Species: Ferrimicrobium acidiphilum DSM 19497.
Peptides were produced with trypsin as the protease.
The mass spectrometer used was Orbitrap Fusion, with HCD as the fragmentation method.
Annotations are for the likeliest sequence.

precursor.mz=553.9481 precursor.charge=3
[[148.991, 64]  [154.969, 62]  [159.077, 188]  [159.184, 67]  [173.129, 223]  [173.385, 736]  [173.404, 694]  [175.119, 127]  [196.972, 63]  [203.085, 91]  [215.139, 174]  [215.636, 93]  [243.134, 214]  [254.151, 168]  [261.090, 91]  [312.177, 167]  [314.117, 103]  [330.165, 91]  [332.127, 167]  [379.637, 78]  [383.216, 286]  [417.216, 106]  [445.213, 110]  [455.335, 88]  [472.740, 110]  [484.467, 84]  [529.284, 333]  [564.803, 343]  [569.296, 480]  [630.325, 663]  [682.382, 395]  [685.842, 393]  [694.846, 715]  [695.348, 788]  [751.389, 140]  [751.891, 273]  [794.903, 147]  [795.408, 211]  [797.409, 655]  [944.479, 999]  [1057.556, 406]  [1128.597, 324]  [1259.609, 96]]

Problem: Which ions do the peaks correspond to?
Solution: [(175.119, "y1 +R"), (312.177, "y2 +H"), (383.216, "y3 +A"), (569.296, "y4 +W"), (682.382, "y5 +L"), (797.409, "y6 +D"), (944.479, "y7 +F"), (472.740, "y7++"), (1057.556, "y8 +L"), (529.284, "y8++"), (1128.597, "y9 +A"), (564.803, "y9++"), (630.325, "y10++ +M"), (694.846, "y11++ +E"), (751.389, "y12++ +I"), (794.903, "y13++ +S"), (159.077, "b2 +AS"), (685.842, "y11-H2O++"), (254.151, "b3-H2O"), (1259.609, "b11-H2O"), (203.085, "internal MA"), (215.139, "internal IE-CO"), (243.134, "internal IE"), (261.090, "internal EM"), (314.117, "internal EMA-H2O"), (330.165, "internal SIE"), (332.127, "internal EMA"), (445.213, "internal IEMA"), (695.348, "y11++ isotope"), (795.408, "y13++ isotope")]

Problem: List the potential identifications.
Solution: {"ASIEMALFDLWAHR": "99%"}

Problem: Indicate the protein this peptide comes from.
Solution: o-succinylbenzoate synthase (menC, A0A0D8FWR5), residues 102 to 115.